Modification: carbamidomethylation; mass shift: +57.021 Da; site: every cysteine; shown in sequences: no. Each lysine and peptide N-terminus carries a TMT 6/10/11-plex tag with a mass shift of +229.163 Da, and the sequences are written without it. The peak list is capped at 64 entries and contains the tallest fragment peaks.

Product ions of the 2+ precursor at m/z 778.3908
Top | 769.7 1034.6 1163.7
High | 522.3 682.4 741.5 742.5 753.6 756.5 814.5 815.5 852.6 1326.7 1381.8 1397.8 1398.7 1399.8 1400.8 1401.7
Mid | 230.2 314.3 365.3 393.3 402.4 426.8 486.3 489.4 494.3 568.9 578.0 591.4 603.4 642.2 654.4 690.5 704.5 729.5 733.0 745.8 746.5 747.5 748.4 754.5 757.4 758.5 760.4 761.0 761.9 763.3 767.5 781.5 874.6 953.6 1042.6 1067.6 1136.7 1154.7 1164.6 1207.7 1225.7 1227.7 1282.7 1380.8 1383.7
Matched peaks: y4 = 402.4, y5 = 489.4, y6 = 603.4, y7 = 704.5, y9 = 874.6, y10 = 1034.6, y11 = 1163.7, b1 = 393.3, b2 = 522.3, b3 = 682.4, b4 = 781.5, b5 = 852.6, b6 = 953.6, b7 = 1067.6, b8 = 1154.7, b9 = 1225.7, b10 = 1282.7, b11 = 1381.8, y3-NH3 = 314.3, b8-H2O = 1136.7, b9-H2O = 1207.7, a1 = 365.3, a2 = 494.3, a3 = 654.4, precursor-H2O^2 = 769.7, y11 13C = 1164.6
Match: YECVATNSAGVR
Chance of being right: 0.99
Runners-up: none in contention
Bonds covered: 11 of 11; Taxon: Homo sapiens; Neutral mass: 1554.767 Da; Order not shown by the fragments: none

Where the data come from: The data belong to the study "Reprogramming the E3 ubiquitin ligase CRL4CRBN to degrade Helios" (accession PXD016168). organism=Homo sapiens. Experimental condition: run type: fraction series; strain: Jurkat; material: cells; health: T-cell acute lymphoblastic leukemia cell line; time: 4 hours; tmt channels: vehicle (DMSO) x3, ALV1 1 µM, ALV2 1 µM; fraction: 21. Protease used: trypsin. MS2 spectra: CID, acquired on Orbitrap Fusion Lumos. Fragments were measured at unit resolution, so match them within 0.5 m/z.